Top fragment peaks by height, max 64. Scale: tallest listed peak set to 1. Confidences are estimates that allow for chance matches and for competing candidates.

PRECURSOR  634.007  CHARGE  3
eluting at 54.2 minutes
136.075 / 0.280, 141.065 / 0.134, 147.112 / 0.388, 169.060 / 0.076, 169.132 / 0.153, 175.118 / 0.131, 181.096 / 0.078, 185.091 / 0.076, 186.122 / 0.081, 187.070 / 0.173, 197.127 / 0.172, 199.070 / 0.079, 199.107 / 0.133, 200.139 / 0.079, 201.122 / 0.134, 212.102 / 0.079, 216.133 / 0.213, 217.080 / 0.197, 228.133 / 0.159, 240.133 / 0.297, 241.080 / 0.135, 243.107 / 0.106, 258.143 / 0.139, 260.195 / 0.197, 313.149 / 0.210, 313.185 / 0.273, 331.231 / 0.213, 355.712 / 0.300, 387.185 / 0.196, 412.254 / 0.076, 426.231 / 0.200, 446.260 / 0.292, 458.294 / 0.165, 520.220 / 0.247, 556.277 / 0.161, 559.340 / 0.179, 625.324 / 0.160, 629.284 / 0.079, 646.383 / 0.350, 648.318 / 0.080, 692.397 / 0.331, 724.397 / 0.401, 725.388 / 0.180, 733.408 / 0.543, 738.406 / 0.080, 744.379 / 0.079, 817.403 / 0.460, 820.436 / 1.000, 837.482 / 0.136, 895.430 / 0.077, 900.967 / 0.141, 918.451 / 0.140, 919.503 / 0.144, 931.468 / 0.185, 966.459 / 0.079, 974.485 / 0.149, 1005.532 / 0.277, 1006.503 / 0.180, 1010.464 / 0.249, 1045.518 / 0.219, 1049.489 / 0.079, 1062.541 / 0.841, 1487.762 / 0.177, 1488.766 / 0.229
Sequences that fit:
- VPSKPTNIGGQSSSLDAIK with an M+1 precursor (85%)
Elemental formula: C81H139N23O29 | Bond coverage: 13 of 18 | From protein: SCRIB (MEDL_5101, A0A8S3Q6B9) | Order not shown by the fragments: V1-P2, S3-K4, P5-N7, G10-Q11
Peak annotations: 147.112 [y1], 169.132 [a2], 181.096 [int PT-H2O], 185.091 [int PS], 187.070 [int DA], 197.127 [b2], 199.107 [int PT], 200.139 [int NI-CO], 201.122 [int SL], 216.133 [int SK], 228.133 [int NI], 243.107 [int GGQ], 260.195 [y2], 313.149 [int PTN], 313.185 [int PSK], 331.231 [y3], 387.185 [int SLDA], 412.254 [b4], 426.231 [int PTNI], 446.260 [y4], 559.340 [y5], 625.324 [int PSKPTN], 646.383 [y6], 724.397 [b7], 733.408 [y7], 744.379 [y15²⁺], 820.436 [y8], 837.482 [b8], 931.468 [y9-NH3], 1005.532 [y10], 1045.518 [y11-NH3], 1062.541 [y11], 1487.762 [y15], 1488.766 [y15 isotope]

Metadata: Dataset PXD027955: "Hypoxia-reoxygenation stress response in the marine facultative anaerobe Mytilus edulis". Source species: Mytilus edulis. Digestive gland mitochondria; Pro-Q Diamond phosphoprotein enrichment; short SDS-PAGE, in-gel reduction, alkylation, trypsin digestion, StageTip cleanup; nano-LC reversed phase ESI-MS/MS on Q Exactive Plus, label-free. Sample conditions: material: digestive gland mitochondria; extract: phosphoprotein enrichment; treatment: normoxic control. Enzymatic digestion was performed using trypsin.